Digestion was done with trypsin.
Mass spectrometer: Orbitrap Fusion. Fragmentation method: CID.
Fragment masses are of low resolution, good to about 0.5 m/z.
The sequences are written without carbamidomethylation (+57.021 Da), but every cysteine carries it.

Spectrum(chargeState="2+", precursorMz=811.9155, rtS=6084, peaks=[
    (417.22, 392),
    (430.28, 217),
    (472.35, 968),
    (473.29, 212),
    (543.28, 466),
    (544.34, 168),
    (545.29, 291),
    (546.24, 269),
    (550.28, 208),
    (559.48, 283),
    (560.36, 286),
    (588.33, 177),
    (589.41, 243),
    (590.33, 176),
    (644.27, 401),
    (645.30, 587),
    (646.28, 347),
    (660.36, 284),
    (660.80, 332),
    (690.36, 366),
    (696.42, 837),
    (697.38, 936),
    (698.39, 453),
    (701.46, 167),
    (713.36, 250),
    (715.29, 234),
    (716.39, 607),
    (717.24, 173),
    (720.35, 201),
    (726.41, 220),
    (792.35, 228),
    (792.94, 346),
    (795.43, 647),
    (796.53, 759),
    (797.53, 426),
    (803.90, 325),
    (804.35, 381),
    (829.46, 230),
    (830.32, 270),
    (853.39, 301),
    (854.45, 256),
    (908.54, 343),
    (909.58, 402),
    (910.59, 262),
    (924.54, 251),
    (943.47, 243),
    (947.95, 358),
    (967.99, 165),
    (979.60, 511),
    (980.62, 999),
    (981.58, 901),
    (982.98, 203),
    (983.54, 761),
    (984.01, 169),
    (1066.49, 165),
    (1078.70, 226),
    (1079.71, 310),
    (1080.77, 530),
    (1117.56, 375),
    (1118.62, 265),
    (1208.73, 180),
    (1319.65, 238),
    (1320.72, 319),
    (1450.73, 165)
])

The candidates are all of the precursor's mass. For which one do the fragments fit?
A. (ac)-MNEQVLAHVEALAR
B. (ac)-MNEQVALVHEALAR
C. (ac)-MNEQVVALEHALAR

The answer is B. For the b and y ions, the match counts are 8 for A, 11 for B and 7 for C.

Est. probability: 0.98
Annotation:
417.22	b3
430.28	y4
545.29	b4
559.48	y5
644.27	b5
696.42	y6
697.38	b6-H2O
698.39	b6-H2O isotope
715.29	b6
795.43	y7
908.54	y8
979.60	y9
1078.70	y10